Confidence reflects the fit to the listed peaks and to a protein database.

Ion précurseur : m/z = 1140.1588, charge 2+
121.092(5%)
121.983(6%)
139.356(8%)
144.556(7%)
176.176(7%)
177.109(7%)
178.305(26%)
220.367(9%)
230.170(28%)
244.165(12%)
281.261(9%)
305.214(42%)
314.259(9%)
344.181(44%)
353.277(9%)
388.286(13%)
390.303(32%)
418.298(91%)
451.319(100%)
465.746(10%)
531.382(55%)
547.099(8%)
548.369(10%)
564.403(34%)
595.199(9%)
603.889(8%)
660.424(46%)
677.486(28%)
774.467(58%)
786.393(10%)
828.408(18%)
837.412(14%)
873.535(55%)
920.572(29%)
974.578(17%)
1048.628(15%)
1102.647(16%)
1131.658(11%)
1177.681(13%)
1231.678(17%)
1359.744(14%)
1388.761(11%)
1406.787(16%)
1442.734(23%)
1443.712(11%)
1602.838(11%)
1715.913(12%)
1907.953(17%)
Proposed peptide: (tmtpro)-LLENVTQEQNELLK(tmtpro)
ID confidence: confident
Calculated mass: 2278.3030 Da
Cleavages seen: 12 of 13
Source protein: Nesprin-2 (Syne2, Q6ZWQ0)
Protein positions: 3969-3982
Measured neutral mass: 2278.303 Da
Order taken from the database: N10-E11
Ions assigned:
121.092(5%) <unassigned>
121.983(6%) <unassigned>
139.356(8%) <unassigned>
144.556(7%) <unassigned>
176.176(7%) <unassigned>
177.109(7%) <unassigned>
178.305(26%) <unassigned>
220.367(9%) <unassigned>
230.170(28%) <unassigned>
244.165(12%) <unassigned>
281.261(9%) <unassigned>
305.214(42%) <cleaved tag>
314.259(9%) <unassigned>
344.181(44%) <unassigned>
353.277(9%) <unassigned>
388.286(13%) <unassigned>
390.303(32%) <a1>
418.298(91%) <b1>
451.319(100%) <y1>
465.746(10%) <unassigned>
531.382(55%) <b2>
547.099(8%) <unassigned>
548.369(10%) <unassigned>
564.403(34%) <y2>
595.199(9%) <unassigned>
603.889(8%) <unassigned>
660.424(46%) <b3>
677.486(28%) <y3>
774.467(58%) <b4>
786.393(10%) <unassigned>
828.408(18%) <unassigned>
837.412(14%) <unassigned>
873.535(55%) <b5>
920.572(29%) <y5>
974.578(17%) <b6>
1048.628(15%) <y6>
1102.647(16%) <b7>
1131.658(11%) <unassigned>
1177.681(13%) <y7>
1231.678(17%) <b8>
1359.744(14%) <b9>
1388.761(11%) <y9-H2O>
1406.787(16%) <y9>
1442.734(23%) <unassigned>
1443.712(11%) <unassigned>
1602.838(11%) <b11>
1715.913(12%) <b12>
1907.953(17%) <unassigned>

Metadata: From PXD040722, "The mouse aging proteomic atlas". The sample was taken from Mus musculus. Sample details: strain: C57BL/6J; genotype: wild type; mixed in run: ages 6, 15, 24 and 30 months. The digestion used trypsin. The instrument in this experiment was Orbitrap Fusion Lumos.